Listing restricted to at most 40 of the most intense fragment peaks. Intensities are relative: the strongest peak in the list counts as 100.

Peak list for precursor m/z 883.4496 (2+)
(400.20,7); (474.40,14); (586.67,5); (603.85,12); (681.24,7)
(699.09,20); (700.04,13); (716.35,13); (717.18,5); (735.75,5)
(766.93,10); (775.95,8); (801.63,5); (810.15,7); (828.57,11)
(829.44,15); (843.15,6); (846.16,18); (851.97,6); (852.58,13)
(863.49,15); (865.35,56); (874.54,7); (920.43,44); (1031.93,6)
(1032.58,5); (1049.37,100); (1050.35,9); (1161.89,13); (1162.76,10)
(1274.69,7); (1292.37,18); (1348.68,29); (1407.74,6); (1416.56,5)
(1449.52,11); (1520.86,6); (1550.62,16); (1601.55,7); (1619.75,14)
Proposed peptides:
1) NTTTGEIEGFEIDLVK (0.99)
Theoretical neutral mass: 1764.8782 Da
Mass error: +3.7 ppm
Bond coverage: 11 of 15
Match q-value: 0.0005
Order not shown by the fragments: N1-T2, G5-I7, E11-I12
Annotation: 1049.37 = y9 | 920.43 = y8 | 1348.68 = y12 | 699.09 = b7-H2O | 1292.37 = b12 | 846.16 = b8 | 1550.62 = y14 | 863.49 = y7 | 829.44 = b8-NH3 | 1619.75 = b15 | 474.40 = y4 | 716.35 = y6 | 1449.52 = y13 | 766.93 = y14-H2O^2 | 775.95 = y14^2 | 874.54 = prec-H2O^2 | 400.20 = b4-H2O | 1601.55 = b15-H2O | 1520.86 = b14 | 1407.74 = b13

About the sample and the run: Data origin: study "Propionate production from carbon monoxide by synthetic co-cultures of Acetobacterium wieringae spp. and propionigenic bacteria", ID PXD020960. Species listed for the study: Acetobacterium wieringae and Anaerotignum neopropionicum DSM 3847. The sample: strain: Acetobacterium wieringae strain JM + Anaerotignum neopropionicum DSM 3847; material: cell pellet; treatment: carbon monoxide with 20 mM acetate; medium: basal medium with 1 mM formate, 0.1 g/L yeast extract, 20 mM acetate, CO/N2/CO2 (50:30:20) headspace; time: day 15; extract: SDS lysate, in-gel trypsin digest; fraction: gel slice 3. The digestion used trypsin. How were the spectra acquired? On LTQ Orbitrap, using CID. MS2 resolution: low (0.5 m/z tolerance).